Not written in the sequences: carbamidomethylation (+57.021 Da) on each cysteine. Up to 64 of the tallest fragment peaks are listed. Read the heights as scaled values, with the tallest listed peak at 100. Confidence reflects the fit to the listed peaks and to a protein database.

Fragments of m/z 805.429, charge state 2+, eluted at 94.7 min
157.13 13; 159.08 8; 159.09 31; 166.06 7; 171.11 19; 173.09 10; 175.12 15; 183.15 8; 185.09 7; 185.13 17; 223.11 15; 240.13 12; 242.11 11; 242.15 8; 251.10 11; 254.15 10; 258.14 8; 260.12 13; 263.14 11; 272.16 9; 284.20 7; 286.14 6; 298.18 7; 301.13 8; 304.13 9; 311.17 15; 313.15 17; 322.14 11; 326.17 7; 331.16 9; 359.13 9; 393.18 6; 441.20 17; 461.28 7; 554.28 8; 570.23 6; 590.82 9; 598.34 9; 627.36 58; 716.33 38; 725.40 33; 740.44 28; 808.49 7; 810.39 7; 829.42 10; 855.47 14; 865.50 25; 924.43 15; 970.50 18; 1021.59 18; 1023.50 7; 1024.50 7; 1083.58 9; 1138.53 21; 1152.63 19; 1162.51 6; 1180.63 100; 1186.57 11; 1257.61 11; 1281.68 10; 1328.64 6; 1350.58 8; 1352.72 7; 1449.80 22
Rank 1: AVSATPLDDIPGVGAAR (99%)
Modifications: none; Formula: C69H116N20O24; Calculated monoisotopic mass: 1608.8471 Da; Explained intensity: 42%; Cleavages seen: 10 of 16; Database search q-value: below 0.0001; Source protein: UvrABC system protein C (uvrC, Q5LMC7); Residues: 564-580; Species: Ruegeria pomeroyi; Measured neutral mass: 1608.843 Da; Order not shown by the fragments: A1-V2, P11-A16
Fragment assignments:
  175.12 y1 +R
  627.36 y7
  740.44 y8 +I
  855.47 y9 +D
  970.50 y10 +D
  1083.58 y11 +L
  1180.63 y12 +P
  590.82 y12²⁺
  1281.68 y13 +T
  1352.72 y14 +A
  171.11 b2 +AV
  258.14 b3 +S
  240.13 b3-H2O
  311.17 b4-H2O
  242.11 int. SAT-H2O
  254.15 int. PGV
  260.12 int. SAT
  326.17 int. PLD
  441.20 int. PLDD
  554.28 int. PLDDI
Apparently also in the isolation window: IASYATAGLDPSIMGVGPIHASRK, charge 3, m/z 804.76; its peaks: b2 185.13, y4 461.28, y5 598.34, y8 865.50, y10 1021.59, y11 1152.63, y14 1449.80

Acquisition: Organisms in this study: Alteromonas macleodii and Ruegeria pomeroyi DSS-3. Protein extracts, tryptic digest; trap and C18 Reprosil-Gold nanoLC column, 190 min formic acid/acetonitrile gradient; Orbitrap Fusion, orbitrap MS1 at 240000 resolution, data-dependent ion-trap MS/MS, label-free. Experimental condition: strain: DSS-3; material: cells; medium: acetate. For digestion, trypsin was used. The mass spectrometer was Orbitrap Fusion.